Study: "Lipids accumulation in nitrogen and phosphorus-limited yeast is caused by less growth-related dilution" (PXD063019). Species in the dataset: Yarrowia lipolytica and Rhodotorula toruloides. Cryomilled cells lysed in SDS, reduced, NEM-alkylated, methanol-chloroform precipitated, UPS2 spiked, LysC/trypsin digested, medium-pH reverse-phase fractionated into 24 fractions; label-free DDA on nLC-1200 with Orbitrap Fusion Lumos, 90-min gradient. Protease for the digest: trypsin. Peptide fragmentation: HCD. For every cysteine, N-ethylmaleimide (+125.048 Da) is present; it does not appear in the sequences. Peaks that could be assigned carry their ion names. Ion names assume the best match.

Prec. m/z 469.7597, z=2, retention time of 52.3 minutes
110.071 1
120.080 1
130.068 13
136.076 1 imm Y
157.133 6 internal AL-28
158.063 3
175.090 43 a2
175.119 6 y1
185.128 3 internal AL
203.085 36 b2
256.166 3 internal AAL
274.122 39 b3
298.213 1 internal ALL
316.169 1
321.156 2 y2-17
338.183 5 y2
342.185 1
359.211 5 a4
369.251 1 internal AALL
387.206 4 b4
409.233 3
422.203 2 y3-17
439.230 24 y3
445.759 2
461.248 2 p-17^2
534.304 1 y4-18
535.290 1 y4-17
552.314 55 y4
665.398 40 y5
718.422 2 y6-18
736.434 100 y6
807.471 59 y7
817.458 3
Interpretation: MAALLTYR
Certainty: firm
Alternative assignments: none close
Modifications: none | Chemical formula: C42H71N11O11S | Calculated mass: 937.5055 Da | Error: -0.7 ppm | Bond coverage: 7 of 7 | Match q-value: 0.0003 | Observed mass: 937.505 Da | Residues whose order the peaks leave open: none